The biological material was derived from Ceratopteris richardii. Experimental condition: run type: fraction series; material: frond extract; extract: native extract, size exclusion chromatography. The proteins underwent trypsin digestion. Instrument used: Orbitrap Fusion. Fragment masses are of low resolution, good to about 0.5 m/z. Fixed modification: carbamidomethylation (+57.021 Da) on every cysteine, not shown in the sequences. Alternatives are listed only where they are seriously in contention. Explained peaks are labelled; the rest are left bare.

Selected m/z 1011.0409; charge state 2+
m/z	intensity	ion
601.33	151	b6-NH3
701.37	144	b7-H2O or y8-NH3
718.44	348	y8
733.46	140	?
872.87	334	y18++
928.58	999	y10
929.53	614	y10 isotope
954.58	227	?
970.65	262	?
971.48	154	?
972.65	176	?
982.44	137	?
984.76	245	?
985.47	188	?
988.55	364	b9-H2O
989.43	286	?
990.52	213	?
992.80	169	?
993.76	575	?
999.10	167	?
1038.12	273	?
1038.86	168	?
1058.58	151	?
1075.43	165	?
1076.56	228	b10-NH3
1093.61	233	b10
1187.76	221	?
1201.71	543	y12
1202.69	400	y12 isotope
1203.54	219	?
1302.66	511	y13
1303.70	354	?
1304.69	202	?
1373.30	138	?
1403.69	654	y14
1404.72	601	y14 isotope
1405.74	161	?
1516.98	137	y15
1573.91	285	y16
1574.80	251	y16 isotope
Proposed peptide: NYGLGLTTWSPLGSGVLTGK
Confidence: 90%
Next best: none close
Formula: C92H145N23O28; Precursor error: +2.1 ppm; Matched intensity: 58%; Bond coverage: 8 of 19; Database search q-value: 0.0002; Neutral mass: 2020.067 Da; Residues whose order the peaks leave open: N1-Y2, G3-L4, W9-S10, P11-L12, G13-K20